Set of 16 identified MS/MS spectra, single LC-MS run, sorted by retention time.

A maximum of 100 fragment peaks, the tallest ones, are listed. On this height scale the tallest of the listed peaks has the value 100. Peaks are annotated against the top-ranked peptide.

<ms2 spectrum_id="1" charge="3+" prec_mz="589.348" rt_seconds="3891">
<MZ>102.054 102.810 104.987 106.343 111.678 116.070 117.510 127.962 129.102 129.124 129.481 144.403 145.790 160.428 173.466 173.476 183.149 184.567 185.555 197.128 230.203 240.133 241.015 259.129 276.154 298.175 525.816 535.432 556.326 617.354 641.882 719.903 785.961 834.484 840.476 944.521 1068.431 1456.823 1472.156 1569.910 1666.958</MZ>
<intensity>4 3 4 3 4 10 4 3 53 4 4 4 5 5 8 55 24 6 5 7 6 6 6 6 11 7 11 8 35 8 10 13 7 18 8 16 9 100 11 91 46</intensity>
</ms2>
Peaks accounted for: y2 +KE 276.154 | y5 +VLE 617.354 | y8 +VDL 944.521 | y11^2 +PLK 641.882 | y13 +SS 1456.823 | y14 +L 1569.910 | y15 +P 1666.958 | y15^3 556.326 | b2 +VP 197.128 | y2-NH3 259.129 | y13-H2O^2 719.903 | int(PLS) 298.175 | immonium E 102.054
Proposed sequence: VPLSSPLKVDLVLEKE (prob. 90%)
Bond coverage: 7 of 15

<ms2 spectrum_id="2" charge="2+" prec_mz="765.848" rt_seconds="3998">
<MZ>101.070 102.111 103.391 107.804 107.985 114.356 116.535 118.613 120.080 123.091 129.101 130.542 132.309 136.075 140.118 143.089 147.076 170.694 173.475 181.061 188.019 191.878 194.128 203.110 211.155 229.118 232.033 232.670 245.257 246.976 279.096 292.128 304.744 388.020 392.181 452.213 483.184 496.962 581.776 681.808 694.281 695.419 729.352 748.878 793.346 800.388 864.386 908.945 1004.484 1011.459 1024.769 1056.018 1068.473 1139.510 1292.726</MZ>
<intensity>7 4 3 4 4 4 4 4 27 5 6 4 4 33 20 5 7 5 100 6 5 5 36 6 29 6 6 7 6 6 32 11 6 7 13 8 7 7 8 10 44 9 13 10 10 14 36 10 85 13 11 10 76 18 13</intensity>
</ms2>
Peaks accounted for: y6 694.281 | y7 +V 793.346 | y8 +A 864.386 | y9 +F 1011.459 | y10 +G 1068.473 | y11 +A 1139.510 | b2 +YD 279.096 | b3 +L 392.181 | y7-CH4SO 729.352 | y8-CH4SO 800.388 | immonium F 120.080 | immonium Y 136.075
Proposed sequence: YDLAGFAVGAM(ox)ERD (prob. 99%)
Bond coverage: 7 of 13

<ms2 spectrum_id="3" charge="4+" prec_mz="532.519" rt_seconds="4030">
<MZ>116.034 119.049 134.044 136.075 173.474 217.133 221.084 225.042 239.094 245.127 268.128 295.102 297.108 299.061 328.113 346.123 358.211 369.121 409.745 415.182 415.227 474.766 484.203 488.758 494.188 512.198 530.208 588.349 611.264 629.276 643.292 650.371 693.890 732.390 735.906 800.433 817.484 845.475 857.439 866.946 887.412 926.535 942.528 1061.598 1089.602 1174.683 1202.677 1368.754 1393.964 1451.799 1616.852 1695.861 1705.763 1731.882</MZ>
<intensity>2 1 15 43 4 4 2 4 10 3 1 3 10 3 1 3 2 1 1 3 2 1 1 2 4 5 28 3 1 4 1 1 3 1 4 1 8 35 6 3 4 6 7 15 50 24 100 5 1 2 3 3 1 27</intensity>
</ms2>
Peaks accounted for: y1 +D 134.044 | y2 +Y 297.108 | b5 732.390 | b6 +L 845.475 | b7 +P 942.528 | b8 +F 1089.602 | b9 +L 1202.677 | b10^2 +P 650.371 | b11^2 +S 693.890 | b13 +TE 1616.852 | b14 +D 1731.882 | y1-H2O 116.034 | b11-H2O 1368.754 | b14-H2O^2 857.439 | a6 817.484 | a8 1061.598 | a9 1174.683 | int(PF-CO) 217.133 | int(PF) 245.127 | int(TED-H2O) 328.113 | int(TED) 346.123 | int(LPF) 358.211 | int(PSTE) 415.182 | int(PSTED) 530.208 | int(PSTEDV) 629.276 | immonium Y 136.075
Proposed sequence: RKFHYLPFLPSTEDVYD (prob. 99%)
Bond coverage: 11 of 16

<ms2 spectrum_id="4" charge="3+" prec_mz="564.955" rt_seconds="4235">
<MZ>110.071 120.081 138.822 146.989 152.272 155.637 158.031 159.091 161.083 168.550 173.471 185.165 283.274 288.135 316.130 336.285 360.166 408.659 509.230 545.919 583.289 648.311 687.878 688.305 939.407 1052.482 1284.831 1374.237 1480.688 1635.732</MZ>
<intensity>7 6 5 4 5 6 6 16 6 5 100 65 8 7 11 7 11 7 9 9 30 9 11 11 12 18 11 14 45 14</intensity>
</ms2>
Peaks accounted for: y3 +HFG 360.166 | y6 +AQE 688.305 | y8 +NH 939.407 | y9 +L 1052.482 | y10^2 +L 583.289 | y12 +WE 1480.688 | a2 185.165 | int(WE-CO) 288.135 | int(WE) 316.130 | immonium H 110.071 | immonium F 120.081 | immonium W 159.091
Proposed sequence: VIWELLNHAQEHFG (prob. 90%)
Bond coverage: 6 of 13

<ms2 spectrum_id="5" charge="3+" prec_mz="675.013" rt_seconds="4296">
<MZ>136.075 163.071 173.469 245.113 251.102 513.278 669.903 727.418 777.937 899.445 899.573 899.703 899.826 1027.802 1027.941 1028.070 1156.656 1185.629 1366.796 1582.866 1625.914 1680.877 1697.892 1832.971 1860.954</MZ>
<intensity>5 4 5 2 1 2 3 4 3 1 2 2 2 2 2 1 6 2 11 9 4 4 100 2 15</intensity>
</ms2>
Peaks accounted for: y2 +SG 163.071 | b4 513.278 | b9 1156.656 | b11 +PL 1366.796 | b12^2 +S 727.418 | b13 +E 1582.866 | b14 +D 1697.892 | b15 +Y 1860.954 | b14-NH3 1680.877 | a15 1832.971 | int(YS) 251.102 | immonium Y 136.075
Proposed sequence: RIQDLNRIFPLSEDYSG (prob. 90%)
Bond coverage: 7 of 16

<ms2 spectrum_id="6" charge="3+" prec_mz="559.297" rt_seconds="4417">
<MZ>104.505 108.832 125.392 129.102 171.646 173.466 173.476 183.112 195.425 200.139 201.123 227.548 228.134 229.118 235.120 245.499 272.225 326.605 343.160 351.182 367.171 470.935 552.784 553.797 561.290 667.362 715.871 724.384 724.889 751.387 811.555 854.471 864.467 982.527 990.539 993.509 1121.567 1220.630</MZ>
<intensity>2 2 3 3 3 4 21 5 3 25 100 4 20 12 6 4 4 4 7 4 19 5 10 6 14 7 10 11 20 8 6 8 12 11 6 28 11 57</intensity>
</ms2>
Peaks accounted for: y3 +PHN 367.171 | y6 +ERV 751.387 | y7 +L 864.467 | y8 +E 993.509 | y9 +Q 1121.567 | y9^2 561.290 | y10 +V 1220.630 | y11^2 +I 667.362 | y12^2 +N 724.384 | b2 +DI 229.118 | b3 +N 343.160 | y12-NH3^2 715.871 | a2 201.123 | int(IN-CO) 200.139 | int(IN) 228.134 | int(PH) 235.120
Proposed sequence: DINIVQELERVPHN (prob. 99%)
Bond coverage: 8 of 13

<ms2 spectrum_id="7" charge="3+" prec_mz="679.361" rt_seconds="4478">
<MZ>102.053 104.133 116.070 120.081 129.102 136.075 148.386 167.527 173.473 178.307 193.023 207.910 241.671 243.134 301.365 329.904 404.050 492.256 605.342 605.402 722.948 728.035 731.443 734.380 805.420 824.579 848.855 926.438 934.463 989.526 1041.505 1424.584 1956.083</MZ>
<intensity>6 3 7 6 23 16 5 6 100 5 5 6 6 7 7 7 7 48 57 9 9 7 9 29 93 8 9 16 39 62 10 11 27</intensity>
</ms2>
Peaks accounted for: y1 +P 116.070 | y4 +GRY 492.256 | y5 +I 605.342 | y6 +E 734.380 | y7 +A 805.420 | y8 +E 934.463 | b7 731.443 | b9 +EE 989.526 | int(EL) 243.134 | immonium E 102.053 | immonium F 120.081 | immonium Y 136.075
Proposed sequence: IGKIFTAEELEAEIGRYP (prob. 90%)
Bond coverage: 8 of 17

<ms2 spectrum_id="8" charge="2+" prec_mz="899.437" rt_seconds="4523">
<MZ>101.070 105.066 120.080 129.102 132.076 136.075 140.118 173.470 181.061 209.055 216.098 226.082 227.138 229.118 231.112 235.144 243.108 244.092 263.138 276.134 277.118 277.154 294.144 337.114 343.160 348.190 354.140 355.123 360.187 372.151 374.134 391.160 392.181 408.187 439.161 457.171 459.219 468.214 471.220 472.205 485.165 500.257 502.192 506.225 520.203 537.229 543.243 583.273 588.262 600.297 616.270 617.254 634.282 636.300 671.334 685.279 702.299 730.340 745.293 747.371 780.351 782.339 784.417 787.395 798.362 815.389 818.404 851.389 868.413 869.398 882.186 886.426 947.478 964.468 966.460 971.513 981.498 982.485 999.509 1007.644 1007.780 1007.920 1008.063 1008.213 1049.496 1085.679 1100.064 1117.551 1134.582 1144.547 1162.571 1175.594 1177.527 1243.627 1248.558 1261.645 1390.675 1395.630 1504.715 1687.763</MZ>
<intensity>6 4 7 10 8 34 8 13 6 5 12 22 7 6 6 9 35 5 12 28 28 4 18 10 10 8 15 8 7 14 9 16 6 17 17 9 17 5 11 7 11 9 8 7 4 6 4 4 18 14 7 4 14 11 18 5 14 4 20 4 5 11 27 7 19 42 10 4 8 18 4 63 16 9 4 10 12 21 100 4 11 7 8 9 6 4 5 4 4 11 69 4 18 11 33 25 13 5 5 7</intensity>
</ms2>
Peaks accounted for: y2 +QF 294.144 | y3 +N 408.187 | y4 +E 537.229 | y5 +V 636.300 | b2 +SQ 216.098 | b4 +KD 459.219 | b5 +E 588.262 | b6 +N 702.299 | b7 +L 815.389 | b8 +A 886.426 | b9 +L 999.509 | b9^2 500.257 | b10 +Y 1162.571 | b11 +V 1261.645 | b12 +E 1390.675 | b13 +N 1504.715 | y2-H2O 276.134 | y2-NH3 277.118 | y3-NH3 391.160 | y4-NH3 520.203 | y6-NH3 782.339 | y8-NH3 966.460 | b6-NH3 685.279 | b7-NH3 798.362 | b8-H2O 868.413 | b8-NH3 869.398 | b9-H2O 981.498 | b9-NH3 982.485 | b11-H2O 1243.627 | a7 787.395 | a9 971.513 | a10 1134.582 | int(EN-H2O) 226.082 | int(VE) 229.118 | int(YV-CO) 235.144 | int(NQ) 243.108 | int(EN) 244.092 | int(YV) 263.138 | int(LY) 277.154 | int(VEN) 343.160 | int(ALY) 348.190 | int(ENQ-H2O) 354.140 | int(ENQ) 372.151 | int(YVE) 392.181 | int(VENQ) 471.220 | int(DENL) 472.205 | int(YVEN) 506.225 | immonium Q 101.070 | immonium F 120.080 | immonium Y 136.075
Proposed sequence: SQKDENLALYVENQF (prob. 99%)
Bond coverage: 11 of 14

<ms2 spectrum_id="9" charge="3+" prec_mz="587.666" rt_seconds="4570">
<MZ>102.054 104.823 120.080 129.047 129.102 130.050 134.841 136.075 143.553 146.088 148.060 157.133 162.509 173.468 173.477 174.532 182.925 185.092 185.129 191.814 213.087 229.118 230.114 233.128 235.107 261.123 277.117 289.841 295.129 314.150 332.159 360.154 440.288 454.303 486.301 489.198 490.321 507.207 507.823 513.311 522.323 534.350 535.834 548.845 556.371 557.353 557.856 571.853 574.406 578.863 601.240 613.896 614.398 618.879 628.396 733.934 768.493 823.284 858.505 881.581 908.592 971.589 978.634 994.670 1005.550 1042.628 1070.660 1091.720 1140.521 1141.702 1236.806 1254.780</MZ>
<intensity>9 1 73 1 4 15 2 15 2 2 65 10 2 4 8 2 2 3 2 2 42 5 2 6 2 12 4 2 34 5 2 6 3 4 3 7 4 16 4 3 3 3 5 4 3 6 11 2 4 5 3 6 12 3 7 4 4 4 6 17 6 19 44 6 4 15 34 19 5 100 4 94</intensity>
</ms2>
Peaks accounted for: y1 +E 148.060 | y2 +F 295.129 | y4 +PD 507.207 | b2 +YP 261.123 | b7 858.505 | b8 +L 971.589 | b8^2 486.301 | b9 +V 1070.660 | b9^2 535.834 | b10 +A 1141.702 | b11 +I 1254.780 | b13^2 +PD 733.934 | y1-H2O 130.050 | y2-H2O 277.117 | y4-H2O 489.198 | a2 233.128 | int(AI-CO) 157.133 | int(PD-CO) 185.092 | int(AI) 185.129 | int(PD) 213.087 | int(LD) 229.118 | int(PDF) 360.154 | immonium E 102.054 | immonium F 120.080 | immonium Y 136.075
Proposed sequence: YPLKKLDLVAIPDFE (prob. 99%)
Bond coverage: 8 of 14

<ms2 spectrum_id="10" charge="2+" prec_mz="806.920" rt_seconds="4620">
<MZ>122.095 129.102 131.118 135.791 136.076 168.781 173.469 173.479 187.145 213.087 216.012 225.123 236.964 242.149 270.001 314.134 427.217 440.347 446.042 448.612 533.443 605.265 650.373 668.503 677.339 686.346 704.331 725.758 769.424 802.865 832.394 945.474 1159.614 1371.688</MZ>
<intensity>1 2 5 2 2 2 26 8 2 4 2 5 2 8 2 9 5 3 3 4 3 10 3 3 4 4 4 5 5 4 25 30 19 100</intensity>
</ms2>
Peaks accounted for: y4 605.265 | y5 +V 704.331 | y6 +Q 832.394 | y7 +I 945.474 | y9 +TI 1159.614 | y11 +PD 1371.688 | y11^2 686.346 | b2 +IQ 242.149 | y11-H2O^2 677.339 | b2-NH3 225.123 | int(PD) 213.087 | int(PDT) 314.134 | int(PDTI) 427.217
Proposed sequence: IQPDTIIQVWRED (prob. 99%)
Bond coverage: 6 of 12

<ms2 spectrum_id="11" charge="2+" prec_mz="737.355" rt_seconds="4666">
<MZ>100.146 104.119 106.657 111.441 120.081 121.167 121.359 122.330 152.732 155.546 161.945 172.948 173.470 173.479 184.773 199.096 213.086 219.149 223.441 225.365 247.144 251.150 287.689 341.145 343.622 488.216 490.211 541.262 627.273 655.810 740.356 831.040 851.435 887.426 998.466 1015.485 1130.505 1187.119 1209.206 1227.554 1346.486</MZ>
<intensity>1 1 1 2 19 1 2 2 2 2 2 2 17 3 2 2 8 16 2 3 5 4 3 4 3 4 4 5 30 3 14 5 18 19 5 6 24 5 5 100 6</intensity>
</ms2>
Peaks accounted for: y5 490.211 | y6 +H 627.273 | y7 +I 740.356 | y8 +F 887.426 | y9 +Q 1015.485 | y10 +D 1130.505 | y11 +P 1227.554 | b2 +VF 247.144 | y9-NH3 998.466 | a2 219.149 | int(PD) 213.086 | int(IH) 251.150 | int(PDQ) 341.145 | int(FPDQ) 488.216 | immonium F 120.081
Proposed sequence: VFPDQFIHLGGDE (prob. 99%)
Bond coverage: 7 of 12

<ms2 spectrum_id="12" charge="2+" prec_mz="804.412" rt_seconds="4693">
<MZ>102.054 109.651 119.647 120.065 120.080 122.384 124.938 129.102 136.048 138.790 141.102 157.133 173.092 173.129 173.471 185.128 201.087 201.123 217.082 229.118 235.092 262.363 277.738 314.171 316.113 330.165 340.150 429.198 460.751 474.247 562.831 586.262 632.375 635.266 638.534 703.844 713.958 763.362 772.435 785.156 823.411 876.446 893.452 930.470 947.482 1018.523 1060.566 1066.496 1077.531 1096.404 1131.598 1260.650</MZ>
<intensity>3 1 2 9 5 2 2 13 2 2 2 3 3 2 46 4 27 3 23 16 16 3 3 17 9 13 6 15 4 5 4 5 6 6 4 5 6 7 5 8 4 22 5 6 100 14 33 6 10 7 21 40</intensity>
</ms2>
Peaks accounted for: y1 +T 120.065 | y2 +D 235.092 | b2 +LA 185.128 | b6 632.375 | b8 +DE 876.446 | b9 +A 947.482 | b9^2 474.247 | b10 +I 1060.566 | b11 +A 1131.598 | b12 +E 1260.650 | y1-H2O 102.054 | y2-H2O 217.082 | y3-H2O 330.165 | y13-NH3^2 703.844 | a2 157.133 | int(TA) 173.092 | int(EA) 201.087 | int(LD-CO) 201.123 | int(LD) 229.118 | int(EAI) 314.171 | int(DEA) 316.113 | int(DEAI) 429.198 | immonium F 120.080
Proposed sequence: LAKTAFDEAIAELDT (prob. 99%)
Bond coverage: 9 of 14

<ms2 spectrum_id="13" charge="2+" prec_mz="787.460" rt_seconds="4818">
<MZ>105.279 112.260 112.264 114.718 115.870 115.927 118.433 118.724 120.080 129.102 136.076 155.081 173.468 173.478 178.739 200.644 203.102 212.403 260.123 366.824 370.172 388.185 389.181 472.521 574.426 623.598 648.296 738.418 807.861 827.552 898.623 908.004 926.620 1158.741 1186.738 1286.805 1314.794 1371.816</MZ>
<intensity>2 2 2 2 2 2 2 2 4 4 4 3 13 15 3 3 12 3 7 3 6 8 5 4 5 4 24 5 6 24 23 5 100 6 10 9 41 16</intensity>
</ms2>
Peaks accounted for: y2 +PS 203.102 | y3 +G 260.123 | y4 +Q 388.185 | y6 +PY 648.296 | b7 827.552 | b8 +V 926.620 | b10 +PY 1186.738 | b11 +Q 1314.794 | b12 +G 1371.816 | y4-H2O 370.172 | a8 898.623 | a10 1158.741 | a11 1286.805 | int(GP) 155.081 | int(PYQ) 389.181 | immonium F 120.080 | immonium Y 136.076
Proposed sequence: LFLVRVVVPYQGPS (prob. 90%)
Bond coverage: 5 of 13

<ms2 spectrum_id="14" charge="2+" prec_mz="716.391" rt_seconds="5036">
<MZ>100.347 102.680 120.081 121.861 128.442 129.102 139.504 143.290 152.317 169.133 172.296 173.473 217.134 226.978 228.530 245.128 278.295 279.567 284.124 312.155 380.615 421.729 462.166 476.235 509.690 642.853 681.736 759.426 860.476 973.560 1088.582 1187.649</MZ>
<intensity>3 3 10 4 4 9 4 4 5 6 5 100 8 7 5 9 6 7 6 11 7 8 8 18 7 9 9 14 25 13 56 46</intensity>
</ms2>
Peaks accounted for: y4 476.235 | y7 +GLI 759.426 | y8 +T 860.476 | y9 +L 973.560 | y10 +D 1088.582 | y11 +V 1187.649 | y12^2 +P 642.853 | b2 +FP 245.128 | y1-H2O 129.102 | y8-H2O^2 421.729 | a2 217.134 | int(PVD) 312.155 | immonium F 120.081
Proposed sequence: FPVDLTGLIAEEK (prob. 99%)
Bond coverage: 7 of 12

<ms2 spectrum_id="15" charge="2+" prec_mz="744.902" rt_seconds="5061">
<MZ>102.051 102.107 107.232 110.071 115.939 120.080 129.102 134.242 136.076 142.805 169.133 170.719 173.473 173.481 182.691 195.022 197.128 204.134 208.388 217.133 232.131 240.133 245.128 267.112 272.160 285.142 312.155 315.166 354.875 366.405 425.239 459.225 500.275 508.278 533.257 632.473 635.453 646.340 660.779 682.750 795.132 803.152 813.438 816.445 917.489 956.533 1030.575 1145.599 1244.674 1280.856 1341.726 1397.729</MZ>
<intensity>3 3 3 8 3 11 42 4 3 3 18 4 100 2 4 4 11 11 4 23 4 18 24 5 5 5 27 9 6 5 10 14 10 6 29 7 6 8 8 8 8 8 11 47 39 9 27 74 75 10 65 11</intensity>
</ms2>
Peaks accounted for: y2 +KG 204.134 | y5 +AEE 533.257 | y6 +I 646.340 | y8 +GL 816.445 | y9 +T 917.489 | y10 +L 1030.575 | y11 +D 1145.599 | y12 +V 1244.674 | y13 +P 1341.726 | b2 +FP 245.128 | b4 +VD 459.225 | b9 956.533 | y3-H2O 315.166 | a2 217.133 | int(PV-CO) 169.133 | int(PV) 197.128 | int(LTG) 272.160 | int(PVD) 312.155 | int(PVDL) 425.239 | immonium F 120.080
Proposed sequence: FPVDLTGLIAEEKG (prob. 99%)
Bond coverage: 9 of 13

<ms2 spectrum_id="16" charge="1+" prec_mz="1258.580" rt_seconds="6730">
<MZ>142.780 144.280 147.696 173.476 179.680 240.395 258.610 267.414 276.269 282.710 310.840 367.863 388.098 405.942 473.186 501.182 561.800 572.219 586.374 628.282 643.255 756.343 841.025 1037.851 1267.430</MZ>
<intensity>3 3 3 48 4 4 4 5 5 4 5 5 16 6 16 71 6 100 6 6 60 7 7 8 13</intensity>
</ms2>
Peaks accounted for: b3 +(ac)-DDD 388.098 | b4 +I 501.182 | b5 +A 572.219 | b6 +A 643.255 | b7 +L 756.343 | a4 473.186
Proposed sequence: (ac)-DDDIAALVVDNG (prob. 90%)
Bond coverage: 5 of 11

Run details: The sample comes from Homo sapiens. Peptides presented by HLA-DQ8 were immunopurified from one EBV-transformed B lymphoblastoid cell line to identify linear, spliced and modified peptides. The design is a single sample split into HPLC fractions, with no comparison between conditions. Cells lysed, HLA-DQ purified with anti-DQ antibody (SPV-L3), peptides eluted with acetic acid, RP-HPLC fractionated, concatenated fractions analysed by nanoLC on Orbitrap Fusion, data-dependent acquisition. Sample details: material: B lymphoblastoid cells (EBV-transformed), HLA-DQ8 immunopurified peptides; extract: anti-HLA-DQ immunoaffinity, acid elution. Digestion: none; peptides measured without protease treatment. Spectra were acquired on Orbitrap Fusion.